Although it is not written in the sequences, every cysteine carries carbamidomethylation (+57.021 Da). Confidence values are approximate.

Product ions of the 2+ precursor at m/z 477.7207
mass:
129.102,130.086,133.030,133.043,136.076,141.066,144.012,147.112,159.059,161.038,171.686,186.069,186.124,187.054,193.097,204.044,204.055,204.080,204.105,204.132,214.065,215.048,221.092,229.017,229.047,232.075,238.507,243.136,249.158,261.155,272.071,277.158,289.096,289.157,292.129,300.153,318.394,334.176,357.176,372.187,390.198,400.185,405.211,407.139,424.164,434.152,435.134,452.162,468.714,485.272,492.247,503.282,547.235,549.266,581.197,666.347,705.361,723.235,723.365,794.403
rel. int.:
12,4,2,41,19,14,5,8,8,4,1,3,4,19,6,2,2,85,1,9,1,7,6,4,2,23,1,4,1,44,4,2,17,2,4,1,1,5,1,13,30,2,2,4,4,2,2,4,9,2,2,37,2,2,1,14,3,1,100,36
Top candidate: CAGYLEGGK
Assignment confidence: secure, 99%
Lower-ranked matches: none in contention
Mods: only the fixed ones
Formula: C40H63N11O14S
Precursor error: -0.9 ppm
Matched intensity: 85%
Backbone bonds with an ion: 8 of 8
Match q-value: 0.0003
Neutral mass: 953.427 Da
Cleavage: one end was not made by the enzyme
Assignments:
* 147.112 = y1 +K
* 204.132 = y2 +G
* 261.155 = y3 +G
* 390.198 = y4 +E
* 503.282 = y5 +L
* 666.347 = y6 +Y
* 723.365 = y7 +G
* 794.403 = y8 +A
* 232.075 = b2 +CA
* 289.096 = b3 +G
* 452.162 = b4 +Y
* 129.102 = y1-H2O
* 130.086 = y1-NH3
* 186.124 = y2-H2O
* 372.187 = y4-H2O
* 485.272 = y5-H2O
* 243.136 = y5-H2O 2+
* 705.361 = y7-H2O
* 214.065 = b2-H2O
* 434.152 = b4-H2O
* 547.235 = b5-H2O
* 133.043 = a1
* 204.080 = a2
* 424.164 = a4
* 468.714 = parent-H2O 2+
* 193.097 = int GY-CO
* 221.092 = int GY
* 292.129 = int AGY
* 300.153 = int LEG
* 334.176 = int GYL
* 357.176 = int LEGG
* 405.211 = int AGYL
* 136.076 = immonium Y

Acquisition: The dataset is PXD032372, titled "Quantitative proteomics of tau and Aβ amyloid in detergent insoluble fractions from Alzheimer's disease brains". Sample species: Homo sapiens. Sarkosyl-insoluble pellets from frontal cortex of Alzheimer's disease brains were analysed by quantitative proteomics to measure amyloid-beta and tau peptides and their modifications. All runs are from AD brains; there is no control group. Sample details: material: frontal cortex; clinical group: Alzheimer's disease. Digested with trypsin. These are HCD spectra acquired on Orbitrap Eclipse.